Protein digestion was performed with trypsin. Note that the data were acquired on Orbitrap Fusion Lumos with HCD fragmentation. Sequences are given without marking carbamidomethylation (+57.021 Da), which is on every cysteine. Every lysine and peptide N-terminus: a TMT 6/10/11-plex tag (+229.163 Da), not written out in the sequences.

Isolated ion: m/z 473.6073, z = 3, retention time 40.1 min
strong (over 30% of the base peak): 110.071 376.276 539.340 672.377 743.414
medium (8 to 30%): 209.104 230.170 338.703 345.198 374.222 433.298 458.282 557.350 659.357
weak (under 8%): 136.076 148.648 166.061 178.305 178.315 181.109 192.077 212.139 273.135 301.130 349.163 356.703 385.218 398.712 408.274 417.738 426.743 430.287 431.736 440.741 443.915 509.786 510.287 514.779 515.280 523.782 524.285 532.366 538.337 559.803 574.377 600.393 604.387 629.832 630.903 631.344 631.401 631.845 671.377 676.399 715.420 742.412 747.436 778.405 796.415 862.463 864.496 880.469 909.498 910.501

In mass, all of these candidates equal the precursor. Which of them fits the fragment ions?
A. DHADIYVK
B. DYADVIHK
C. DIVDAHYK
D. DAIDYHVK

Chosen: C (DIVDAHYK). b and y ions that find a matching peak: 2 for A, 2 for B, 15 for C and 2 for D.

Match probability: 99%
Labelled peaks: [(539.340, "y2"), (672.377, "b4"), (110.071, "immonium H"), (743.414, "b5"), (376.276, "y1"), (338.703, "y3++"), (230.170, "whole tag"), (458.282, "b2"), (345.198, "b1"), (209.104, "internal AH"), (557.350, "b3"), (374.222, "y4++"), (676.399, "y3"), (430.287, "a2"), (181.109, "internal AH-CO"), (715.420, "a5"), (273.135, "internal HY-CO"), (440.741, "b6++"), (301.130, "internal HY"), (862.463, "y5"), (136.076, "immonium Y"), (431.736, "y5++"), (747.436, "y4"), (880.469, "b6")]